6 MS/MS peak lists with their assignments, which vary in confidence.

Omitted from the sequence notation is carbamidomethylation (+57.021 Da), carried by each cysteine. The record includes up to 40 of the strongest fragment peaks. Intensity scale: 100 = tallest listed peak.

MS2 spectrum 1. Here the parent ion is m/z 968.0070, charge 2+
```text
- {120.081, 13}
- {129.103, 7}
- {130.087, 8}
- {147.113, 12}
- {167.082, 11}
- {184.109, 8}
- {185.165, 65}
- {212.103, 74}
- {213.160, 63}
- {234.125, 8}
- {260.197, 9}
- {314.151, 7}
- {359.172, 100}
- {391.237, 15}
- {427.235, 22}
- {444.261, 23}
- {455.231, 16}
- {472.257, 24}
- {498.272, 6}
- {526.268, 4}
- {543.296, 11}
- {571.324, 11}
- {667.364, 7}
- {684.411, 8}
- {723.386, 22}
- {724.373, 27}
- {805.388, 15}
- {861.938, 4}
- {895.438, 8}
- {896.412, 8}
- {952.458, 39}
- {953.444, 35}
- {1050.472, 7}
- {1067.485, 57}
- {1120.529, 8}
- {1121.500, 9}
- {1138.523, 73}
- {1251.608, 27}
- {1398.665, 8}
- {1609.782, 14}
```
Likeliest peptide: VILPNFLAN[Deamidated]GGDGFQMIK
Confidence in the match: fair
Lower-ranked matches: VILPNFLANGGDGFQ[Deamidated]MIK (speculative)
Same sequence; the site is what is uncertain.
Annotated peaks, assuming the first: 359.172 internal-PNF; 212.103 internal-PN; 1138.523 y11+; 185.165 a2+; 213.160 b2+; 1067.485 y10+; 952.458 y9+; 1251.608 y12+; 472.257 internal-LPNF; 723.386 y6+; 805.388 y15++; 391.237 y3+; 1609.782 y15+; 120.081 imm. F; 147.113 y1+; 543.296 internal-PNFLA; 260.197 y2+; 1121.500 y11-NH3+; 684.411 b6+; 1398.665 y13+; 895.438 y8+; 184.109 internal-PN-CO; 130.087 y1-NH3+; 129.103 y1-H2O+; 861.938 y16++

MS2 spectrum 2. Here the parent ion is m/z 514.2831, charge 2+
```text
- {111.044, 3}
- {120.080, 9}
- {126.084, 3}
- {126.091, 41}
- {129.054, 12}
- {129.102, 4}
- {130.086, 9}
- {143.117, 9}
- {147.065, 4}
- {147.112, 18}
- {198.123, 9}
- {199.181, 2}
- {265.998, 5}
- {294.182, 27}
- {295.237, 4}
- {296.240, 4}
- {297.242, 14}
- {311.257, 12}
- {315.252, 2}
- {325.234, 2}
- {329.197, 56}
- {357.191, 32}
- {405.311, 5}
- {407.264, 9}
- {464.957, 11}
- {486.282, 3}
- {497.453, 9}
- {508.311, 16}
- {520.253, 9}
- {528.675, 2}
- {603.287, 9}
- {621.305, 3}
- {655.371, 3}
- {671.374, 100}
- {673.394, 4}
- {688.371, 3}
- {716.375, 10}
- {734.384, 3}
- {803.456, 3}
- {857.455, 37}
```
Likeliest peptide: [Acetyl]-KWYTIFK
Confidence in the match: firm
Annotated peaks: 671.374 y5+; 329.197 a2+; 857.455 y6+; 357.191 b2+; 294.182 y2+; 147.112 y1+; 508.311 y4+; 716.375 b5-H2O+; 130.086 y1-NH3+; 407.264 y3+; 143.117 a1+; 120.080 imm. F; 520.253 b3+; 603.287 b4-H2O+; 129.102 y1-H2O+; 734.384 b5+; 621.305 b4+

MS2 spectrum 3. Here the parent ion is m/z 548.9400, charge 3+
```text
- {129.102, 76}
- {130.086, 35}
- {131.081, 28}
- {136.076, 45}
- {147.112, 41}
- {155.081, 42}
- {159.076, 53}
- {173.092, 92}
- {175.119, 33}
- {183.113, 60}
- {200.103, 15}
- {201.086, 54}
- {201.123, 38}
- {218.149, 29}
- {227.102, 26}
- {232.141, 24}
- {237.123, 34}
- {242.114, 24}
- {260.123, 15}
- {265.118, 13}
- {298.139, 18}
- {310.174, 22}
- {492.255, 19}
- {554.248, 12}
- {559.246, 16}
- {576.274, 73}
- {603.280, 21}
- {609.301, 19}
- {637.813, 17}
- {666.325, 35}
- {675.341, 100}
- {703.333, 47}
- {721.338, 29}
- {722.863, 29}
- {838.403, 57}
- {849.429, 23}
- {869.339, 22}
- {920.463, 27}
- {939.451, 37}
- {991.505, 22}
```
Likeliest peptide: AQ[Deamidated]LGGPEAAKSDETAAK
Confidence in the match: firm
Annotated peaks: 173.092 a2+; 129.102 y1-H2O+; 201.086 b2+; 147.112 y1+; 201.123 y2-NH3+; 130.086 y1-NH3+; 666.325 y14++; 721.338 y7+; 722.863 y15++; 218.149 y2+; 920.463 y9+; 849.429 y8+; 991.505 y10+; 609.301 y12++; 298.139 internal-PEA; 637.813 y13++

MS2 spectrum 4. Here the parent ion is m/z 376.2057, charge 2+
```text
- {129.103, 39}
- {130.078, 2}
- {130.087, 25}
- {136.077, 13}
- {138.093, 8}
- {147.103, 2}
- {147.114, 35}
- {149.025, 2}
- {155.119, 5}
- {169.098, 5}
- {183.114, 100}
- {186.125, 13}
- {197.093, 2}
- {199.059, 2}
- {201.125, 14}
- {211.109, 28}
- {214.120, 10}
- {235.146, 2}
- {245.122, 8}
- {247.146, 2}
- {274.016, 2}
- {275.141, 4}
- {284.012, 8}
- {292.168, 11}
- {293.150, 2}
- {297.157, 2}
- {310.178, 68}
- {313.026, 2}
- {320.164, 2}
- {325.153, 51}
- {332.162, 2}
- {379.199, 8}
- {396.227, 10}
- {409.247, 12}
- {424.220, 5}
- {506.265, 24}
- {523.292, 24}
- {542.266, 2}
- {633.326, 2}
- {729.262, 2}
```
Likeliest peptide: EVNVYK
Confidence in the match: firm
Annotated peaks: 310.178 y2+; 325.153 b3-H2O+; 129.103 y1-H2O+; 147.114 y1+; 211.109 b2-H2O+; 130.087 y1-NH3+; 523.292 y4+; 506.265 y4-NH3+; 201.125 a2+; 186.125 internal-VN-CO; 136.077 imm. Y; 409.247 y3+; 292.168 y2-H2O+; 214.120 internal-VN; 424.220 b4-H2O+; 293.150 y2-NH3+

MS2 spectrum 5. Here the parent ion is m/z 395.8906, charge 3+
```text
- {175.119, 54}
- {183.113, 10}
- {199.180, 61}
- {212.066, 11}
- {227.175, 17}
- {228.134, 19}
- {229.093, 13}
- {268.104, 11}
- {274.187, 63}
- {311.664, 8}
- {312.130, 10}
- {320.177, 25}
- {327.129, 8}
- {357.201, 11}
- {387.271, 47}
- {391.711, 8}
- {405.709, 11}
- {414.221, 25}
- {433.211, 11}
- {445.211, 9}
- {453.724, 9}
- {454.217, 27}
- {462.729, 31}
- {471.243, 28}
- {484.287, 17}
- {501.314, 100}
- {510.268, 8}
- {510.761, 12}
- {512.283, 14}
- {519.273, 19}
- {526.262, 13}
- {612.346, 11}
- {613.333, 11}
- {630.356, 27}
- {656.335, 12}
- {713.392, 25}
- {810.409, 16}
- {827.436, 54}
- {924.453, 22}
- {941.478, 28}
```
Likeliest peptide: IINNTENLVR
Confidence in the match: firm
Annotated peaks: 501.314 y4+; 274.187 y2+; 199.180 a2+; 827.436 y7-H2O+; 175.119 y1+; 387.271 y3+; 941.478 y8-H2O+; 471.243 y8-H2O++; 630.356 y5+; 414.221 y7-H2O++; 713.392 y6-H2O+; 228.134 internal-IN; 484.287 y4-NH3+; 227.175 b2+; 229.093 internal-NN; 613.333 y5-NH3+; 357.201 y6-H2O++; 612.346 y5-H2O+

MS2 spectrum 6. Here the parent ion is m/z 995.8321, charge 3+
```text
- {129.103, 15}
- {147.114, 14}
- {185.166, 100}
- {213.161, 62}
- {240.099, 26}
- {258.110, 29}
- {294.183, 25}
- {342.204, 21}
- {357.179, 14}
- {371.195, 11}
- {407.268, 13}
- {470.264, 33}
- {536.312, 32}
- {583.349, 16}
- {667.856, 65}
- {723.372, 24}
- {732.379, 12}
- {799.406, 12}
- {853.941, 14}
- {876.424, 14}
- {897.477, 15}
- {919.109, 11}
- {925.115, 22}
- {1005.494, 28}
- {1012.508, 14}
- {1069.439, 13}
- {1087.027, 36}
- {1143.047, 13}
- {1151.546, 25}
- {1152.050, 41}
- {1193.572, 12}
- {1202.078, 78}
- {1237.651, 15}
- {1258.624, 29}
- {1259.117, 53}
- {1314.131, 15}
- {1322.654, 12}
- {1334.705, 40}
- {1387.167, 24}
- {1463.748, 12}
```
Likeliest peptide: LVEQLTEYSTDKDEPPKDVFDELFK
Confidence in the match: firm
Annotated peaks: 185.166 a2+; 1202.078 y20++; 667.856 y11++; 213.161 b2+; 1259.117 y21++ 13C; 1152.050 y19++ 13C; 1334.705 y11+; 1087.027 y18++; 470.264 b4+; 536.312 y4+; 258.110 internal-EQ; 1258.624 y21++; 1005.494 y17++; 240.099 internal-EQ-H2O; 294.183 y2+; 1151.546 y19++; 723.372 y12-H2O++; 1387.167 y23++; 925.115 y23+++; 342.204 b3+; 583.349 b5+; 1314.131 y22-NH3++; 1237.651 y10+; 129.103 y1-H2O+; 897.477 y7+; 357.179 internal-VEQ; 147.114 y1+; 1012.508 y8+; 853.941 y14++; 407.268 y3+; 1322.654 y22++; 1463.748 y12+; 732.379 y12++; 371.195 internal-EQL

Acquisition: Sample species: Homo sapiens. Proteins were subjected to digestion with trypsin. Fragmentation technique: HCD.